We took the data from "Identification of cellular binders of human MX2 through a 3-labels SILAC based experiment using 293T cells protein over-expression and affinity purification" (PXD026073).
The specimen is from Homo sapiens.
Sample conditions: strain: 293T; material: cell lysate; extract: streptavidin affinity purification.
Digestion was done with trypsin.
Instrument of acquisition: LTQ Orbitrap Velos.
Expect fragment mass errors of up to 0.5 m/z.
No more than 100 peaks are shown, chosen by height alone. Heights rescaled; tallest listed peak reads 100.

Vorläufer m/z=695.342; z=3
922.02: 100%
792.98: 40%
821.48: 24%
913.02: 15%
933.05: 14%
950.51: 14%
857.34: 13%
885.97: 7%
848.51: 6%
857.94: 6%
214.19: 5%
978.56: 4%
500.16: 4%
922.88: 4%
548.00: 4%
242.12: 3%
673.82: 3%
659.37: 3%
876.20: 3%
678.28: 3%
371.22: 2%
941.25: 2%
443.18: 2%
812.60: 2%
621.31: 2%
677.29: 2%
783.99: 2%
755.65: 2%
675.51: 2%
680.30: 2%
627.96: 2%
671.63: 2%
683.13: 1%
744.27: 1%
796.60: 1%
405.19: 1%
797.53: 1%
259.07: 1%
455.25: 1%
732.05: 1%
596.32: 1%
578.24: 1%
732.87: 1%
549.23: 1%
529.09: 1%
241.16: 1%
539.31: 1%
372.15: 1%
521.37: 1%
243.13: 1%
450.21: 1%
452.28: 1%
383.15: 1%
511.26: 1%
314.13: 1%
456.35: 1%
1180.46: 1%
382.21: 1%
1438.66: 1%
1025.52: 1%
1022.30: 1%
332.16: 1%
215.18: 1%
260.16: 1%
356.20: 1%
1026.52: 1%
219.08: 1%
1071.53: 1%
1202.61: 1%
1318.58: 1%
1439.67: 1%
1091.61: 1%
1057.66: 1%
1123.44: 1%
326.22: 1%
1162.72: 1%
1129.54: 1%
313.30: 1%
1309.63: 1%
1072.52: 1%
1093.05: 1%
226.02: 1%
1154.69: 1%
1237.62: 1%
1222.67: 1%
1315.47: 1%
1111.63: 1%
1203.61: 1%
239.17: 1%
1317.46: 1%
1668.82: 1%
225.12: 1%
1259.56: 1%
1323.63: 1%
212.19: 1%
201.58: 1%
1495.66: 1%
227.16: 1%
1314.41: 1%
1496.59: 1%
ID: (cam)-ALEEPAVDMLHTVTDMVR (confidence 0.80)
Precursor neutral mass: 2083.004 Da
Annotation:
214.19 → a2
242.12 → b2
371.22 → b3
372.15 → b3 M+1
500.16 → b4
621.31 → y5
659.37 → y11^2
673.82 → b12-H2O^2
792.98 → y14^2
821.48 → y7
848.51 → y15-H2O^2
857.34 → y15^2
913.02 → y16-H2O^2
922.02 → y16^2
978.56 → y17^2